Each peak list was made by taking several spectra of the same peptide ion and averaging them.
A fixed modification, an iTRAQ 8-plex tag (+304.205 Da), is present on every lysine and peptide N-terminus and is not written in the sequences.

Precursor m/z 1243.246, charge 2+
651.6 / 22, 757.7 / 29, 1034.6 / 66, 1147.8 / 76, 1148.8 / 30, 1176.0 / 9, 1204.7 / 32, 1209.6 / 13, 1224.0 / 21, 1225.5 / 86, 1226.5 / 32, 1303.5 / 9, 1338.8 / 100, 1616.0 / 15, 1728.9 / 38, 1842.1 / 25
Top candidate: ILLLNYIGGSTNTGILSK [probable, 90%]
Modifications: only the fixed ones
Calculated mass: 2484.4777 Da
Matched intensity: 69%
Bond coverage: 6 of 17
From protein: Protoporphyrinogen oxidase 1, chloroplastic (PPOX1, P55826)
Position in protein: 421-438
Protein's organism: Arabidopsis thaliana
Fragment assignments: 1338.8 [y11+] | 1147.8 [b7+] | 1034.6 [b6+] | 1728.9 [y14+] | 1204.7 [b8+] | 1148.8 [b7+ 13C] | 757.7 [b4+] | 1842.1 [y15+] | 651.6 [y3+]

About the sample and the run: Source organism: Arabidopsis thaliana. Tandem mass spectra were obtained by CID. MS2 resolution: low (0.5 m/z tolerance).